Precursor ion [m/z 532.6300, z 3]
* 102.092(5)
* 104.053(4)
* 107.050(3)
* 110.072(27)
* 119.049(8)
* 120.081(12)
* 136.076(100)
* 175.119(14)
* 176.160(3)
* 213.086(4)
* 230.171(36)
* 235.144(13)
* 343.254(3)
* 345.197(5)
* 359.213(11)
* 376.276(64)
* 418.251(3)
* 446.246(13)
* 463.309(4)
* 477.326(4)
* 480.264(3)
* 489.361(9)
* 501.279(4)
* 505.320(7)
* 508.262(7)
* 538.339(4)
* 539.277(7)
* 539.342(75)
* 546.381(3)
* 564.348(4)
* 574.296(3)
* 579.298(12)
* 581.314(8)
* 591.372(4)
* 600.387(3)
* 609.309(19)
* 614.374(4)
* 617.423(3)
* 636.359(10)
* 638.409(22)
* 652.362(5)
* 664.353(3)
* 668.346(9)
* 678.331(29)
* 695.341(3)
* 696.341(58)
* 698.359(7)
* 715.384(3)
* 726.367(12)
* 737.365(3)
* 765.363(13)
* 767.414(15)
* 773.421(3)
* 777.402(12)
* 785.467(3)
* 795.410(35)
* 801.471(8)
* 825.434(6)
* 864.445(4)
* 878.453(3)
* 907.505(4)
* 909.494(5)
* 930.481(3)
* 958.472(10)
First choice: [+229.1629]-ESYSVYVYK[+229.1629] [very high]
Mods: a TMT 6/10/11-plex tag on the N-terminus and a TMT 6/10/11-plex tag on K9; Chemical formula: C70[13C]8H116N12[15N]2O21; Intensity explained: 66%; Bond coverage: 8 of 8; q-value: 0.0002; Observed mass: 1594.868 Da; Residues the ladder does not order: none
Fragment annotation: 376.276 y_1, 539.342 y_2, 638.409 y_3, 801.471 y_4, 359.213 b_1, 446.246 b_2, 609.309 b_3, 696.341 b_4, 795.410 b_5, 958.472 b_6, 678.331 b_4-H2O, 777.402 b_5-H2O, 418.251 a_2, 581.314 a_3, 668.346 a_4, 767.414 a_5, 930.481 a_6, 136.076 Imm-Y, 230.171 whole tag
Probably mixed in: [+229.1629]-HGDLPDIQIK[+229.1629], charge 3, m/z 531.99; its peaks: 489.361 y_2, 539.277 b_3, 617.423 y_3, 652.362 b_4, 864.445 b_6

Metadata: Taxon: Homo sapiens. The sample: run type: fraction series; material: synovial tissue; mixed groups: rheumatoid arthritis pools and osteoarthritis pools; extract: high pH reversed-phase peptide fraction. Proteins were subjected to digestion with trypsin. Note that the data were acquired on Q Exactive with HCD fragmentation.